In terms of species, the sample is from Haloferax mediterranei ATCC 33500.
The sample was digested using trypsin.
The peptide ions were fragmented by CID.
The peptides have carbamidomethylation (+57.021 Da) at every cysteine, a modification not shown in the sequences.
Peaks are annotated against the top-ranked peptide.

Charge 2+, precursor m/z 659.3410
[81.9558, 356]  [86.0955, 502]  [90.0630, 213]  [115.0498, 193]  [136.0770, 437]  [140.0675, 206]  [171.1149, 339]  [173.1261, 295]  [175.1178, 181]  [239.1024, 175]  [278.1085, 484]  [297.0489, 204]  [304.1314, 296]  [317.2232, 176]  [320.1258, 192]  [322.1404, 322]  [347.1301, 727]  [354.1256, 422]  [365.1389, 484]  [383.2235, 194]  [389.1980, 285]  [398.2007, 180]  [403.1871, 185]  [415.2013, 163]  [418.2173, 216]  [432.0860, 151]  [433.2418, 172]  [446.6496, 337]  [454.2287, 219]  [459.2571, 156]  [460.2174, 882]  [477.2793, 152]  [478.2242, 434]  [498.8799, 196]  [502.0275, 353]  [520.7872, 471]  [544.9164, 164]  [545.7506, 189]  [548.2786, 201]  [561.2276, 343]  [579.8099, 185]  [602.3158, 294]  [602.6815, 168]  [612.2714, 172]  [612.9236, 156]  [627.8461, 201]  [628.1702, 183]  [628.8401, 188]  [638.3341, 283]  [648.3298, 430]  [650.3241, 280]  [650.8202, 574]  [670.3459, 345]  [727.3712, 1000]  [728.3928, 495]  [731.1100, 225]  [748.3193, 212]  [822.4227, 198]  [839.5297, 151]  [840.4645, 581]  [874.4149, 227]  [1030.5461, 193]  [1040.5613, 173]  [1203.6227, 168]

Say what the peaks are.
y3 +GIK 317.2232, y6 +SEH 670.3459, y7 +G 727.3712, y8 +I 840.4645, y9^2 +L 477.2793, y10 +S 1040.5613, y10^2 520.7872, y11 +Y 1203.6227, y11^2 602.3158, b1 +(+43.01)-A 115.0498, b2 +Y 278.1085, b3 +S 365.1389, b4 +L 478.2242, b6 +IG 648.3298, b3-18 347.1301, b4-18 460.2174, precursor-18^2 650.3241, precursor-17^2 650.8202, immonium L/I 86.0955, immonium Y 136.0770

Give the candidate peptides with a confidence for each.
(+43.01)-AYSLIGSEHGIK
Probability: 90%